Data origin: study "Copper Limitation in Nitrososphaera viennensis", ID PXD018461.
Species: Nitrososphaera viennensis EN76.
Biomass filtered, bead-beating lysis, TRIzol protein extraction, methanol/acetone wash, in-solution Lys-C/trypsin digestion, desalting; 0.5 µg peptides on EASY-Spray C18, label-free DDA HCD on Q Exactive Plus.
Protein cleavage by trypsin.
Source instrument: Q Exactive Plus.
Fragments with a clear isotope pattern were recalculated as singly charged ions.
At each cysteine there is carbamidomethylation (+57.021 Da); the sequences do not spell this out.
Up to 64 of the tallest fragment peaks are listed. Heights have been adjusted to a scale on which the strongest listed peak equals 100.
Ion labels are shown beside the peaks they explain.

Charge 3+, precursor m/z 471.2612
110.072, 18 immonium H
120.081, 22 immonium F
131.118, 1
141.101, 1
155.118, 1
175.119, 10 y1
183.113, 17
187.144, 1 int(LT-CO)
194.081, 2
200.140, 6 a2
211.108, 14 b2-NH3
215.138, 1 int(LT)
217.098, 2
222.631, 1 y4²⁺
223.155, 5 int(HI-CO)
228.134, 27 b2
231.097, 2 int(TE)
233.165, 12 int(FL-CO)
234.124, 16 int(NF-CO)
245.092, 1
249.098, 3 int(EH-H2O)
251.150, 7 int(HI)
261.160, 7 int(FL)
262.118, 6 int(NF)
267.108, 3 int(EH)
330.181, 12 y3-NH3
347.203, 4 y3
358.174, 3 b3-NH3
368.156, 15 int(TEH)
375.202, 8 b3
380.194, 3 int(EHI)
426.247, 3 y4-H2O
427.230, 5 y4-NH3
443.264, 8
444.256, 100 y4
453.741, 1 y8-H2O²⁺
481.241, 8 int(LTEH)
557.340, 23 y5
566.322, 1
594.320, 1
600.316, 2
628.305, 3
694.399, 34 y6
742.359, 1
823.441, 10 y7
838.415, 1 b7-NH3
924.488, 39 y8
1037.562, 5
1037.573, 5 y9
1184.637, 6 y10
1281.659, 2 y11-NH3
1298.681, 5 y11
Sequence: LNFLTEHIPTAR (secure, 99%)
Formula: C64H102N18O18
Calculated mass: 1410.7619 Da
Precursor error: -0.1 ppm
Intensity explained: 90%
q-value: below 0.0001